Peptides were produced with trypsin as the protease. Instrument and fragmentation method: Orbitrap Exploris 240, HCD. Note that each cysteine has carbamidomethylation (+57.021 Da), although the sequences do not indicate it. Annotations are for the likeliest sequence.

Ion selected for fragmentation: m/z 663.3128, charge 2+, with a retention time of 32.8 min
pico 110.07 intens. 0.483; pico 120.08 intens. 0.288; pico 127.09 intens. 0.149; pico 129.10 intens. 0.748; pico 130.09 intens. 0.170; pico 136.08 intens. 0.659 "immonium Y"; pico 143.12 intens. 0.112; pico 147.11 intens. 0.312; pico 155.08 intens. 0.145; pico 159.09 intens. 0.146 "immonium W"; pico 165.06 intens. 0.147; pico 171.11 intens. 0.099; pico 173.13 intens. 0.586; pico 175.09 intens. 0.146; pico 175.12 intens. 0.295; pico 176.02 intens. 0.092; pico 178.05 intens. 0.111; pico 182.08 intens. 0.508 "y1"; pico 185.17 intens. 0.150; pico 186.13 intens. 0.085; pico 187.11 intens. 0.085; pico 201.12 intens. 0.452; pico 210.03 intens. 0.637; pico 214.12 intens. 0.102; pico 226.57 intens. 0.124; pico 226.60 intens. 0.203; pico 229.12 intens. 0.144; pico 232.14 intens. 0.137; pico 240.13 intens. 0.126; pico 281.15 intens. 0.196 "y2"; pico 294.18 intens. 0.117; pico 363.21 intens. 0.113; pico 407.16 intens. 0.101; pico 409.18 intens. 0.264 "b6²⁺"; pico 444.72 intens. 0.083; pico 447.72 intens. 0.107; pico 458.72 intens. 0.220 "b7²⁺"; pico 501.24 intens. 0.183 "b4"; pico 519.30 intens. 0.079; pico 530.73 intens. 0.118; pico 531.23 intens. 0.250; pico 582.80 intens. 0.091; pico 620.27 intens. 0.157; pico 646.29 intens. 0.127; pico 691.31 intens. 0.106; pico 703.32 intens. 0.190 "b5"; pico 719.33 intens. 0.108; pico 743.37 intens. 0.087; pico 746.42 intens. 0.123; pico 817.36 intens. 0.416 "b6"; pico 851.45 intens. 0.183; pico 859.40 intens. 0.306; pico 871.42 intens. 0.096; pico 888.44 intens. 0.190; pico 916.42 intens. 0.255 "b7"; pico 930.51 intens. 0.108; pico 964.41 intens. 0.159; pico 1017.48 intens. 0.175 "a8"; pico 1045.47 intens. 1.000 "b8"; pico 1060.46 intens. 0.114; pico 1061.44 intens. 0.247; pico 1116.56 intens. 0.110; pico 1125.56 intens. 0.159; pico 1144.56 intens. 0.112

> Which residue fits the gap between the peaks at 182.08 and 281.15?
The match is valine (V): gap 99.07, residue mass 99.07.

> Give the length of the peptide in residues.
It contains 10 residues.

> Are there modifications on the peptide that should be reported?
Yes, this peptide has oxidation on W5.

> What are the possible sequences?
RSEQW[+15.9949]NVEVY
How sure: highly likely, 90%

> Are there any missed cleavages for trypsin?
Cleavage did not occur after R1; the total is 1.

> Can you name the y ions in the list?
y1 and y2.

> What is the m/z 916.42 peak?
m/z 916.42 is assigned as b7, that is, the first 7 residues (RSEQWNV), charge 1+.

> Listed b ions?
b4, b5, b6, b7 and b8.